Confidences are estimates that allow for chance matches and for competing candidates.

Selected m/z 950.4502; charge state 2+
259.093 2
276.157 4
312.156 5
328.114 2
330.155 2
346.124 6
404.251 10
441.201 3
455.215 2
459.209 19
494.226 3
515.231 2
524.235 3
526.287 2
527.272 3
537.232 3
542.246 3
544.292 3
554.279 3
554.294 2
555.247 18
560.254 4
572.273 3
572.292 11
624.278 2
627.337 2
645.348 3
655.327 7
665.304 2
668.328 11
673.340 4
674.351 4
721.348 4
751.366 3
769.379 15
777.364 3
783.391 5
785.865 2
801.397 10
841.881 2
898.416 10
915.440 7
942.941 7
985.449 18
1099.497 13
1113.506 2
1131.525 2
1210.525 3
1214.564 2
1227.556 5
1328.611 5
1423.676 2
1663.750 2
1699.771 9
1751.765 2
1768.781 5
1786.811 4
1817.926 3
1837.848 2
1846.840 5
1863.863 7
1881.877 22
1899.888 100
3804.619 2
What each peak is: {"y2": 276.16, "y3": 404.25, "y4": 555.25, "y5": 668.33, "y6": 769.38, "y7": 898.42, "y8": 985.45, "y9": 1099.50, "y10": 1227.56, "y11": 1328.61, "y12^2+": 721.35, "y13^2+": 785.87, "y14": 1699.77, "y15": 1786.81, "b4": 459.21, "b5": 572.29, "b6": 673.34, "b7": 801.40, "b8": 915.44, "b10": 1131.53, "y4-H2O": 537.23, "y6-H2O": 751.37, "y10-NH3": 1210.53, "y12-H2O": 1423.68, "y13-NH3^2+": 777.36, "y14-NH3^2+": 841.88, "y15-H2O": 1768.78, "b3-H2O": 312.16, "b4-H2O": 441.20, "b5-H2O": 554.28, "b6-H2O": 655.33, "b7-H2O": 783.39, "b10-H2O": 1113.51, "b11-H2O": 1214.56, "a6": 645.35, "prec": 1899.89, "EE internal": 259.09, "SEE-H2O internal": 328.11, "SEE internal": 346.12, "TLC(+47.98)K internal": 494.23}
Top hit: LSEELTQNSETLC(+47.98)KEK - highly likely
Mods: trioxidation on C13; Precursor error: +4.2 ppm; Protein match: Protein sey1 (sey1, Q9UTE0); Location: 434-449; Organism: Schizosaccharomyces pombe

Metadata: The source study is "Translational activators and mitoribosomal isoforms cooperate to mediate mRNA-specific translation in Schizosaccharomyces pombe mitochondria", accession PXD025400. The sample was taken from Schizosaccharomyces pombe 927. Sample conditions: material: mitochondria; extract: anti-cMyc immunoprecipitate. The protein sample was treated with trypsin for digestion. The instrument used was timsTOF Pro.